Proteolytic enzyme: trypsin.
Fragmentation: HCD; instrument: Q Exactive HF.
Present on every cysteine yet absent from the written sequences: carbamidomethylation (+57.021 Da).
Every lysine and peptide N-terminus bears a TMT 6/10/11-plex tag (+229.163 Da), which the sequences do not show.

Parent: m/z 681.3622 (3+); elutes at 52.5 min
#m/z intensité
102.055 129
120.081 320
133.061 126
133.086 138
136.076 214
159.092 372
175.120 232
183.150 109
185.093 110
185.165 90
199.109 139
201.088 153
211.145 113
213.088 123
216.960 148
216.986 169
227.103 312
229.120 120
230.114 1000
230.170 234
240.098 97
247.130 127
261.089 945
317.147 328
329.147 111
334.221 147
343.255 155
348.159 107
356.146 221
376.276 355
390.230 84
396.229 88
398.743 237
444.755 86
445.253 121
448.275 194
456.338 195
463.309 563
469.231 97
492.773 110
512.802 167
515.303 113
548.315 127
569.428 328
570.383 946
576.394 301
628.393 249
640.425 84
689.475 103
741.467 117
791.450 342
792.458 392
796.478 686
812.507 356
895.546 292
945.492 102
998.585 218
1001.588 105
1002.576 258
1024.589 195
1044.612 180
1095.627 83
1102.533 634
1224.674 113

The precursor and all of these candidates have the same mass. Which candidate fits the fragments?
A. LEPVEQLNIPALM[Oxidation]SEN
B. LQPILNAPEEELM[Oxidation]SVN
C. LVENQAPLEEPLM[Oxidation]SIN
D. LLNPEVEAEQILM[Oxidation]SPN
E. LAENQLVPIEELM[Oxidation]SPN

D (LLNPEVEAEQILM[Oxidation]SPN). Ion types: b and y; matched: 2 for A, 2 for B, 2 for C, 11 for D and 4 for E.

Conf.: 99%
Ion assignments: 102.055 Imm-E; 133.061 y1; 213.088 y2-NH3; 230.114 y2; 230.170 tag ion; 317.147 y3; 329.147 int(AEQ); 343.255 b1; 348.159 int(LM[Oxidation]S); 456.338 b2; 570.383 b3; 796.478 b5; 895.546 b6; 1024.589 b7; 1095.627 b8; 1224.674 b9